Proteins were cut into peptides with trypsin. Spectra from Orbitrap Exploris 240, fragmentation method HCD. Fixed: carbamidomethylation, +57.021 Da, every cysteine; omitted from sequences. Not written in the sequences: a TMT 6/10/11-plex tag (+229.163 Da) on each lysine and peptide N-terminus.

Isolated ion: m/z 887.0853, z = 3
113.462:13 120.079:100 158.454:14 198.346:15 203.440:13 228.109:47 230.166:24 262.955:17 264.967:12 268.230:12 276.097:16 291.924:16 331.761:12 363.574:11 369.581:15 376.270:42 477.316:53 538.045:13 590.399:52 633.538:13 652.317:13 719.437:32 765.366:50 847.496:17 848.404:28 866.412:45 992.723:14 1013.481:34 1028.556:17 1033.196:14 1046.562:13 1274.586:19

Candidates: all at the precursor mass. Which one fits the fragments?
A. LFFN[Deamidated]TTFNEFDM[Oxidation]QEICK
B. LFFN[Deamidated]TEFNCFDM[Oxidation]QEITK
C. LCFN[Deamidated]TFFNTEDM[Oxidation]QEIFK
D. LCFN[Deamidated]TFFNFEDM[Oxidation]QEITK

Candidate D. In terms of matched b and y ions, the counts are 1 for A, 5 for B, 5 for C and 9 for D.

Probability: 0.95
Marked peaks: immonium F = 120.079, whole tag = 230.166, M[Oxidation]Q internal = 276.097, y1 = 376.270, y2 = 477.316, y3 = 590.399, y4 = 719.437, b4 = 765.366, y5 = 847.496, b5-H2O = 848.404, b5 = 866.412, b6 = 1013.481, b8 = 1274.586